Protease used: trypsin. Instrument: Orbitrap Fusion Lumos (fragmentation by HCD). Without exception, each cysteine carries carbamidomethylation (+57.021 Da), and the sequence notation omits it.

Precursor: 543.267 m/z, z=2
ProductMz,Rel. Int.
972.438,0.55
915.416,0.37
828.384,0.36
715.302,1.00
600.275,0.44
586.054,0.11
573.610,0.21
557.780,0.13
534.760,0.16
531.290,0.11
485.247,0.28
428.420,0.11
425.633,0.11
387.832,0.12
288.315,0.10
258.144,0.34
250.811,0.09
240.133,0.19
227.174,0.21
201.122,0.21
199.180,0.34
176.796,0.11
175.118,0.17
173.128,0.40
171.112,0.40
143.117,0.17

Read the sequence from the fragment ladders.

Charge 2+ and m/z 543.267 put the neutral mass of the precursor at 1084.519 Da.

The y ions, taken from the C-terminus, build up from water plus a proton (19.018):
y1 175.118: +156.100 = R
y3 485.247: +310.129 = a gap that may be F + Y (this step gives no order)
y4 600.275: +115.028 = D
y5 715.302: +115.027 = D
y6 828.384: +113.082 = L/I
y7 915.416: +87.032 = S
y8 972.438: +57.022 = G
MH+ minus the last y ion: 113.09 = L/I

b ladder as read from the N-terminus, with a proton (1.007) as the base:
b2 171.112: +170.105 = a gap that may be A + V, or G + L/I (this step gives no order)
b3 258.144: +87.032 = S

These singly charged ions give only part of the sequence: LGSLDD[310.129]R. L = Leu or Ile.

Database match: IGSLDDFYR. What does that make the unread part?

310.129 Da is FY, whose residues add up to 310.132.
Whole peptide: calculated 1084.519 Da, measured 1084.519.

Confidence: 99%
Fragment matches:
mz,ion
143.12,a2
171.11,b2
173.13,int(SL-CO)
175.12,y1
201.12,int(SL)
240.13,b3-H2O
258.14,b3
485.25,y3
600.28,y4
715.30,y5
828.38,y6
915.42,y7
972.44,y8